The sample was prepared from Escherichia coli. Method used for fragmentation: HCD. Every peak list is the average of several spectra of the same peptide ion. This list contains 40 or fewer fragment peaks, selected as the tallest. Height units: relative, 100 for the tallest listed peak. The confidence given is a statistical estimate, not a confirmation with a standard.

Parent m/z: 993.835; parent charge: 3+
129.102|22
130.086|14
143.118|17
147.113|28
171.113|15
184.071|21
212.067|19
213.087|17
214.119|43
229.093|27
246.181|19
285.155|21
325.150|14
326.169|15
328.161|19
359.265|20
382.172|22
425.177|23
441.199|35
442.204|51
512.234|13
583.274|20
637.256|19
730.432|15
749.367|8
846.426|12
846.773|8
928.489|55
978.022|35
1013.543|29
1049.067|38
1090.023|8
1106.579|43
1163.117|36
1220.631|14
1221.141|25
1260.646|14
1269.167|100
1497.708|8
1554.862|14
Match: GLNNPD(+43.99)LDAAVGEDLAQQLRDELELVK (very high, 99%)
Modifications: carboxylation on D6
Theoretical neutral mass: 2978.4833 Da
Bonds covered: 12 of 26
Protein: Peptide chain release factor RF3 (prfC, P0A7I4)
Organism: Escherichia coli
Order not fixed by the main ion series: G1-L2, N4-D6, G12-D21, E22-E24
Explained peaks:
129.102|22 (y1-H2O)
130.086|14 (y1-NH3)
143.118|17 (a2)
147.113|28 (y1)
171.113|15 (b2)
184.071|21 (?)
212.067|19 (?)
213.087|17 (?)
214.119|43 (?)
229.093|27 (internal NN)
246.181|19 (y2)
285.155|21 (b3)
325.150|14 (?)
326.169|15 (?)
328.161|19 (internal AQQ)
359.265|20 (y3)
382.172|22 (b4-NH3)
425.177|23 (?)
441.199|35 (?)
442.204|51 (?)
512.234|13 (?)
583.274|20 (?)
637.256|19 (b6-H2O)
730.432|15 (y6)
749.367|8 (?)
846.426|12 (?)
846.773|8 (?)
928.489|55 (y16^2+)
978.022|35 (y17^2+)
1013.543|29 (y18^2+)
1049.067|38 (y19^2+)
1090.023|8 (?)
1106.579|43 (y20^2+)
1163.117|36 (y21^2+)
1220.631|14 (?)
1221.141|25 (?)
1260.646|14 (?)
1269.167|100 (?)
1497.708|8 (?)
1554.862|14 (?)